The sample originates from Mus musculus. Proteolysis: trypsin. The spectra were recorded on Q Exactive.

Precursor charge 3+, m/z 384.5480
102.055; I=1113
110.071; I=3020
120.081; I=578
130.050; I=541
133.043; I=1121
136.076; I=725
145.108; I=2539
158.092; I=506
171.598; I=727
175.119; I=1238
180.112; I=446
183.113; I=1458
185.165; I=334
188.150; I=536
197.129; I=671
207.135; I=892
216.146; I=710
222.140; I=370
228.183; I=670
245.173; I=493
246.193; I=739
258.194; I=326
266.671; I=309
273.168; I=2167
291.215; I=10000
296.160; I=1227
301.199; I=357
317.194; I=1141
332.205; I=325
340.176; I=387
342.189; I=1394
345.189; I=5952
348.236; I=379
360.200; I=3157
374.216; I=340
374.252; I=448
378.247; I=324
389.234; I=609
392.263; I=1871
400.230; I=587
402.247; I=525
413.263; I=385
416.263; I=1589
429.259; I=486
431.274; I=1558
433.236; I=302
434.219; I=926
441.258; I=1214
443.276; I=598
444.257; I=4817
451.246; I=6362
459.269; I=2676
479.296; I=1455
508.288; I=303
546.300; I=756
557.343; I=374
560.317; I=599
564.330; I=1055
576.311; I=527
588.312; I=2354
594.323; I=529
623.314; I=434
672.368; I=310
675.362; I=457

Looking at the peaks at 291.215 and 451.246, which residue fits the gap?
A difference of 160.031 is observed; it matches cysteine (C) with carbamidomethylation, residue mass 160.031.

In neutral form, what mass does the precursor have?
1150.622 Da, found by subtracting 1.00728 from the m/z and multiplying the difference by 3.

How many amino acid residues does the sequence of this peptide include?
It contains 7 residues.

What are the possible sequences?
1. [iTRAQ4plex]-QSVELC[Carbamidomethyl]K[iTRAQ4plex] | 0.99

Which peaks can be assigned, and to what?
y1+ at 291.215; y2+ at 451.246; y3+ at 564.330; b1+ at 273.168; b2+ at 360.200; b3+ at 459.269; b4+ at 588.312; y2-H2O+ at 433.236; y2-NH3+ at 434.219; y4-H2O+ at 675.362; b2-H2O+ at 342.189; b3-H2O+ at 441.258; a1+ at 245.173; a2+ at 332.205; a3+ at 431.274; a4+ at 560.317; immonium E at 102.055; immonium C(cam) at 133.043; intact tag at 145.108

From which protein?
Clathrin heavy chain 1 (Cltc, Q68FD5), residues 1523 to 1529 (shared; other genes: 1).